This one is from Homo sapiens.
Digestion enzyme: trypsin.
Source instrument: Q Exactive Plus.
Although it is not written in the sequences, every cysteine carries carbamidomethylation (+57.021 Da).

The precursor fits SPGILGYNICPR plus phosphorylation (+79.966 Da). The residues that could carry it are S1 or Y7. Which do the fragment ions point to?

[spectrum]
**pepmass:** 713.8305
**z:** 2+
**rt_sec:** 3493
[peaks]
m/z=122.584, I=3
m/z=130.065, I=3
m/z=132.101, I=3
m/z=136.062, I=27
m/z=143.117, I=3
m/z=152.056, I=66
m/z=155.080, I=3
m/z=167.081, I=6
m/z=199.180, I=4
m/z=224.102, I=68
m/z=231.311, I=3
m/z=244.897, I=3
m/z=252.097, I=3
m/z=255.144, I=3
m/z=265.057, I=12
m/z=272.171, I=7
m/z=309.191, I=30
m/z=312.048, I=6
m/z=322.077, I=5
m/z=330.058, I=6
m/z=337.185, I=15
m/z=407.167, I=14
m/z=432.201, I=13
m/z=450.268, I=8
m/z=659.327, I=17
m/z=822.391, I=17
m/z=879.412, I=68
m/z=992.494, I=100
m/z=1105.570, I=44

The site is S1, and the peptide is written S(ph)PGILGYNICPR. A fit to y(7) at 879.412, y(8) at 992.494 and y(9) at 1105.570 is obtained with S1 and not with Y7.

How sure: 0.99
Fragment annotation:
ion	m/z
y(8)	992.49
y(7)	879.41
b(3)-H3PO4	224.10
y(9)	1105.57
y(6)	822.39
y(5)	659.33
b(4)-H3PO4	337.19
y(3)	432.20
b(2)	265.06
b(5)-H3PO4	450.27
y(2)	272.17
b(2)-H3PO4	167.08
b(3)	322.08
y(2)-NH3	255.14
internal PG	155.08